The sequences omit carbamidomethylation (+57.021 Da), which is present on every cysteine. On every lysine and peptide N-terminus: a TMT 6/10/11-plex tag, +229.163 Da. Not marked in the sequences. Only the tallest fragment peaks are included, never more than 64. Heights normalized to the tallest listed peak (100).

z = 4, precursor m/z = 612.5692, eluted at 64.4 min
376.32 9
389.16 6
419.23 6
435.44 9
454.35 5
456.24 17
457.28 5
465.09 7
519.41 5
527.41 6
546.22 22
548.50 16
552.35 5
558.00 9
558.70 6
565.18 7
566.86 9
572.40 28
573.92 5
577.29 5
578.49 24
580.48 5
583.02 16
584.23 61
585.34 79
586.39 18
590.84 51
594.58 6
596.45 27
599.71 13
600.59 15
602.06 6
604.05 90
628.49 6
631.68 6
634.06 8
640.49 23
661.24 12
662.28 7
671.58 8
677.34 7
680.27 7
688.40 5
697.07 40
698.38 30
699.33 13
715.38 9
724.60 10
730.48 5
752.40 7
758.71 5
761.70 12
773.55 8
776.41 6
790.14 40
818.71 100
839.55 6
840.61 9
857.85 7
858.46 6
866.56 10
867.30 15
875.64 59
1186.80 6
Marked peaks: 419.23 (y3+ +MIR), 661.24 (y5+ +LE), 776.41 (y6+ +D), 583.02 (y9++ +HNH), 640.49 (y10++ +D), 697.07 (y11++ +L), 761.70 (y12++ +E), 790.14 (y13++ +G), 818.71 (y14++ +G), 546.22 (y14+++), 875.64 (y15++ +N), 456.24 (b2+ +LI), 585.34 (b3+ +E), 698.38 (b4+ +I), 435.44 (b6++ +NG), 558.00 (b13+++), 596.45 (b14+++ +D), 866.56 (y15-H2O++), 586.39 (b3+ isotope), 699.33 (b4+ isotope)
Leading candidate: LIEINGGELDHNHDLEMIR, 0.99
PTMs: only the fixed ones; Chemical formula: C102[13C]4H172N29[15N]O34S; Precursor mass error: -0.0 ppm; Matched intensity: 50%; Cleavages seen: 12 of 18; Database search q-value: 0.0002; Source protein: A-kinase anchor protein 9 (Akap9, Q70FJ1); Location: 3388-3406; Neutral mass: 2446.248 Da; Residues the ladder does not order: L1-I2, H11-H13, L15-E16, M17-R19

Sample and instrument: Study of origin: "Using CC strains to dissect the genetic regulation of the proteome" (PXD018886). Taxon: Mus musculus. Experimental condition: material: liver; strain: Collaborative Cross inbred strains (mixed); mixed: 10 Collaborative Cross mice of both sexes plus pooled reference channel. Proteins were subjected to digestion with trypsin. Instrument and fragmentation method: Orbitrap Fusion Lumos, CID. MS2 resolution: low (0.5 m/z tolerance).